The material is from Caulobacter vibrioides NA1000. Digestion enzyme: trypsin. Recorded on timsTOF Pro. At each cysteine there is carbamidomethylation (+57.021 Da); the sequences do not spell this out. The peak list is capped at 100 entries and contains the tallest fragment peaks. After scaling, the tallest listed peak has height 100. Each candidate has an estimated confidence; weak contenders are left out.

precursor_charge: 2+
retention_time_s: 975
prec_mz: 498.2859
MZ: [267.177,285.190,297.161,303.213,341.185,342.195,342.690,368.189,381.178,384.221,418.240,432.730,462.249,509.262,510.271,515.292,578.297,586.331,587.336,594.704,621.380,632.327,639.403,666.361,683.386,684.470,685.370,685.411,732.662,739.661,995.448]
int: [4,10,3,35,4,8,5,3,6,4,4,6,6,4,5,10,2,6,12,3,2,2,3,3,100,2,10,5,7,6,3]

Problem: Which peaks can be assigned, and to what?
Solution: 303.213 is y2 +KR | 418.240 is y3 +D | 515.292 is y4 +P | 586.331 is y5 +A | 683.386 is y6 +P | 342.195 is y6²⁺ | 666.361 is y6-NH3 | 381.178 is internal-PAPD

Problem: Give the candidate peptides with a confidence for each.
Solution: AGAIPAPDKR
Conf.: very high, 99%
Alternatives: none found

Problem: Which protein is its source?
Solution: L,D-transpeptidase LdtX (ldtX, A0A0H3CG77), residues 25 to 34.

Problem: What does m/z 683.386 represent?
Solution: What appears at m/z 683.386 is y6, namely the last 6 residues (PAPDKR), charge 1+.

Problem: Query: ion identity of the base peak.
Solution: Peak at m/z 683.386, assigned y6: the last 6 residues (PAPDKR), charge 1+.

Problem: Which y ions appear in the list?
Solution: y2, y3, y4, y5 and y6.